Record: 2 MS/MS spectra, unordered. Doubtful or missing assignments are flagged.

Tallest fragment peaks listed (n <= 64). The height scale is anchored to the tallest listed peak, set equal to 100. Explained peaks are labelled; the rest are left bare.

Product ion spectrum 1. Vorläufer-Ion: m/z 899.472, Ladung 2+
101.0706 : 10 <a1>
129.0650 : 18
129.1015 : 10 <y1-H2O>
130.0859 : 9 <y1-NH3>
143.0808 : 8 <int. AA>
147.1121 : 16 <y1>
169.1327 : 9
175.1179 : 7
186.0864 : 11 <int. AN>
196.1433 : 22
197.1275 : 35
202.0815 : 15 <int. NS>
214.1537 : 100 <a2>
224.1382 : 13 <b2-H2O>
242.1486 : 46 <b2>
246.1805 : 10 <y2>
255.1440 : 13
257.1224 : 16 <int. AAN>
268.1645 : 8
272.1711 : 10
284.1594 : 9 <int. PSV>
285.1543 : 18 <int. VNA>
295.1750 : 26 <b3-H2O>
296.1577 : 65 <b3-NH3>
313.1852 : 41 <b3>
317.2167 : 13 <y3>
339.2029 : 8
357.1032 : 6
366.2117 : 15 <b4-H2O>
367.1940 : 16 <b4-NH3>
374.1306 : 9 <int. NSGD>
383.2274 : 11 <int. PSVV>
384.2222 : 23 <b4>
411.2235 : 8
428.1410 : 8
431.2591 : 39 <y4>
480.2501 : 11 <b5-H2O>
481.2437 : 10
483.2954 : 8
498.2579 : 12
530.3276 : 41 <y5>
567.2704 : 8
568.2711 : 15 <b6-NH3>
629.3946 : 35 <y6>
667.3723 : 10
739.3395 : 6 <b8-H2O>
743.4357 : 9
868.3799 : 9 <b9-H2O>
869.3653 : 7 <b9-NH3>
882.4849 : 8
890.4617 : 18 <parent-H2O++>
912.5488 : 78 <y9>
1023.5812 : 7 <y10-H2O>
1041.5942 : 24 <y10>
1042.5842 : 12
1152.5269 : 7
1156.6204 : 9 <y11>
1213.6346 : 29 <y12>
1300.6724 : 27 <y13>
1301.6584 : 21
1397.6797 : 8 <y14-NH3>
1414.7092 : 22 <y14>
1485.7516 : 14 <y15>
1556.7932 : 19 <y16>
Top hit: QIAANSGDEPSVVVNAVK (0.75); else anything else (0.25)

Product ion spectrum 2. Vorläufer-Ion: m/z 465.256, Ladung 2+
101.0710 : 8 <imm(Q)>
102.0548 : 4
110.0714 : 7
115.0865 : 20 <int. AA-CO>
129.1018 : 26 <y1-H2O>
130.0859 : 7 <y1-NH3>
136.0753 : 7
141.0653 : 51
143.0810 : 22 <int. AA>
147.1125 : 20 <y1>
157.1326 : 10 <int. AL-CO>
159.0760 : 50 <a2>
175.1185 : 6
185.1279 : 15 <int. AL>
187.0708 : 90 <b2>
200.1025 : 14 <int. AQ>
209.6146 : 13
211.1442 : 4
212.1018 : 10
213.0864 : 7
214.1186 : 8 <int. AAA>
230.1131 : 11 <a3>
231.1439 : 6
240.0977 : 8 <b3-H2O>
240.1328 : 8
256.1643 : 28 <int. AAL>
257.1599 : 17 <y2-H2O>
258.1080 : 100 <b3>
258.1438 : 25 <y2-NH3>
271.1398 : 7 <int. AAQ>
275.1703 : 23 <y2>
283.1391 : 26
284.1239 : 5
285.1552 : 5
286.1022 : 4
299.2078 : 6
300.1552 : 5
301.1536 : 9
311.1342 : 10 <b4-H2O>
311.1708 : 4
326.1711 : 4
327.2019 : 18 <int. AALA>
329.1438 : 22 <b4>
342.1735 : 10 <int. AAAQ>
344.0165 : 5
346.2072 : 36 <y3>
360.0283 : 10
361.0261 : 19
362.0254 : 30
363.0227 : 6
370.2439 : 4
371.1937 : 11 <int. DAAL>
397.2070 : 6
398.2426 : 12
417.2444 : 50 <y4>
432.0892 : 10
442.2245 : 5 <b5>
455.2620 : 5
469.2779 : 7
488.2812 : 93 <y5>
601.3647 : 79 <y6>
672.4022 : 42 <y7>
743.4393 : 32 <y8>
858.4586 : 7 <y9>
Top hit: ADAALAAAQK (0.75); else anything else (0.25)

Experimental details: The peptides come from proteins digested with trypsin. Instrument | Q Exactive HF-X.